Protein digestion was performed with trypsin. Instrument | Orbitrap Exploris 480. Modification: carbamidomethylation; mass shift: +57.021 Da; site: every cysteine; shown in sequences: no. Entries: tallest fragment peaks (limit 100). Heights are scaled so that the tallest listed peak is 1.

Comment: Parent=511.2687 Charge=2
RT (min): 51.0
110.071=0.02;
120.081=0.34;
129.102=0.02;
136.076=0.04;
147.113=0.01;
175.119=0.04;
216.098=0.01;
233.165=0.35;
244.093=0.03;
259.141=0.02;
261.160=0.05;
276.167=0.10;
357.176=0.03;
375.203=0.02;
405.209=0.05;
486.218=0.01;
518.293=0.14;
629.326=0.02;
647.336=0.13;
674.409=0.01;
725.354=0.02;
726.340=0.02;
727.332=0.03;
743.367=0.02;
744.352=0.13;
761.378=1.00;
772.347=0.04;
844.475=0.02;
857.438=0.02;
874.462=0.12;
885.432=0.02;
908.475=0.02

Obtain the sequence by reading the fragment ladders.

In neutral form, the 2+ precursor at m/z 511.2687 has a mass of 1020.523 Da.

The y series is read from the C-terminus and starts from water plus a proton (19.018):
y1 175.119: +156.101 = R
y2 276.167: +101.048 = T
y3 405.209: +129.042 = E
y4 518.293: +113.084 = L/I
y5 647.336: +129.043 = E
y6 761.378: +114.042 = N
y7 874.462: +113.084 = L/I
From: last y ion; to: whole peptide (MH+); difference: 147.07 = F

b series from the N-terminal end, starting value H+ (1.007):
b2 261.160: +260.153 = a gap that fits F + L/I (order open)
b3 375.203: +114.043 = N

For the matched peptide, FINELETR, the calculated mass is 1020.524 Da. These steps cannot tell L from I.

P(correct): 99%
Fragment matches:
120.081	F immonium
175.119	y1
216.098	int(NE-CO)
233.165	a2
244.093	int(NE)
259.141	y2-NH3
261.160	b2
276.167	y2
357.176	int(INE)
375.203	b3
405.209	y3
486.218	int(NELE)
518.293	y4
629.326	y5-H2O
647.336	y5
743.367	y6-H2O
744.352	y6-NH3
761.378	y6
857.438	y7-NH3
874.462	y7